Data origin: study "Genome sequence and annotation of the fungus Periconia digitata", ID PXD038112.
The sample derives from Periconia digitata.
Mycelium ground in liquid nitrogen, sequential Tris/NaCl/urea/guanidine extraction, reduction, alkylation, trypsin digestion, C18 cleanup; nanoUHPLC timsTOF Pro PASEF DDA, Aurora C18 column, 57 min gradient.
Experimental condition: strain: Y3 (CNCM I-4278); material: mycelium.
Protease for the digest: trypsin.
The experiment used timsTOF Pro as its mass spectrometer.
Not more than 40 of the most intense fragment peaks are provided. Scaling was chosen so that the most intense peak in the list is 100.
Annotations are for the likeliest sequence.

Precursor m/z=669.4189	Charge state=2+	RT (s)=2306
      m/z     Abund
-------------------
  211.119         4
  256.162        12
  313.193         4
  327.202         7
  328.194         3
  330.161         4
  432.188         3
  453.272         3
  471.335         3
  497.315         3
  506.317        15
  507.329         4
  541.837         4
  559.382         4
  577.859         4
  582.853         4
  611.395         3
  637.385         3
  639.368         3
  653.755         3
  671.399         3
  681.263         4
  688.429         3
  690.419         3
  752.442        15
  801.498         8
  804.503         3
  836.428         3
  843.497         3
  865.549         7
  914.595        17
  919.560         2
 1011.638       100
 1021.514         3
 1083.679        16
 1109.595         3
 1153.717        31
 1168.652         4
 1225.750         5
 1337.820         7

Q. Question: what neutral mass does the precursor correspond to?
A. The value is 1336.823 Da, the product of (m/z − 1.00728) and 2.

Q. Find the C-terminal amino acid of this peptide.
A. Lysine, written K.

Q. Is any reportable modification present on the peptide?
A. No modifications to list.

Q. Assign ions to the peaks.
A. 256.162 -> b3, 327.202 -> b4, 453.272 -> internal PLLE, 497.315 -> y9-H2O^2, 506.317 -> y9^2, 541.837 -> y10^2, 559.382 -> y5, 639.368 -> internal PLLESV, 671.399 -> y6-NH3, 688.429 -> y6, 801.498 -> y7, 914.595 -> y8, 1011.638 -> y9, 1153.717 -> y11

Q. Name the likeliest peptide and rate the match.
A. {"LAAAPLLESVLIK": "99%"}

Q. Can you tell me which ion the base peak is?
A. Peak m/z 1011.638 -> y9: the last 9 residues (PLLESVLIK), charge 1+.

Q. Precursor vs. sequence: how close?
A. The calculated m/z equals 669.4238; accordingly, the error equals -7.3 ppm.